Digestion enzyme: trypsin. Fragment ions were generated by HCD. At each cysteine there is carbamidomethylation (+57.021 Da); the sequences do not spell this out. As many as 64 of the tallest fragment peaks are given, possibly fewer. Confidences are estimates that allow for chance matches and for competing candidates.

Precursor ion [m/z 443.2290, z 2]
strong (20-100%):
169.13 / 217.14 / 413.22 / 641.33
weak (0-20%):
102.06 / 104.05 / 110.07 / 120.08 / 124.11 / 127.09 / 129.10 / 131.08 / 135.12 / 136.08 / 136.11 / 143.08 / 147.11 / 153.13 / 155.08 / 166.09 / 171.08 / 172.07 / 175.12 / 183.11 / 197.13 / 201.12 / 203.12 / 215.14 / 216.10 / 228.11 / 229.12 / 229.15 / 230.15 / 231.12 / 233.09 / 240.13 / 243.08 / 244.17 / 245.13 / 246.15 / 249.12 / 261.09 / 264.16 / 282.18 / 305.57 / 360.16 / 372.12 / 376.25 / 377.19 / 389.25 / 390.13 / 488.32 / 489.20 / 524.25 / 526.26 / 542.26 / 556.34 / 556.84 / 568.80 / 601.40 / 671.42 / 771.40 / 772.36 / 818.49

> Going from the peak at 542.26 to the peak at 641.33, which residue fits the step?
For a gap of 99.07, the match is valine (V), with residue mass 99.07.

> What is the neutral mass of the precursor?
The m/z less the proton mass (1.00728), all multiplied by 2, is 884.443 Da.

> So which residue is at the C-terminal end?
K, that is, lysine.

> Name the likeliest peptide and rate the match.
LMVEMEK[+6.0201], very strong

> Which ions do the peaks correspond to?
102.06 imm. E
104.05 imm. M
135.12 y1-H2O
136.11 y1-NH3
153.13 y1
201.12 internal-VE-CO
203.12 internal-MV-CO
217.14 a2
229.12 internal-VE
231.12 internal-MV
233.09 internal-EM-CO
243.08 internal-EM-H2O
245.13 b2
261.09 internal-EM
264.16 y2-H2O
282.18 y2
360.16 internal-MVE
372.12 internal-EME-H2O
390.13 internal-EME
413.22 y3
489.20 internal-VEME
524.25 y4-H2O
542.26 y4
641.33 y5
772.36 y6

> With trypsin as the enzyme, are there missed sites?
No missed sites.

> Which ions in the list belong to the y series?
y1, y2, y3, y4, y5 and y6.

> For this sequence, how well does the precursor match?
The mass error is -1.0 ppm, as the calculated m/z is 443.2294.

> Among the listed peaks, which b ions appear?
b2.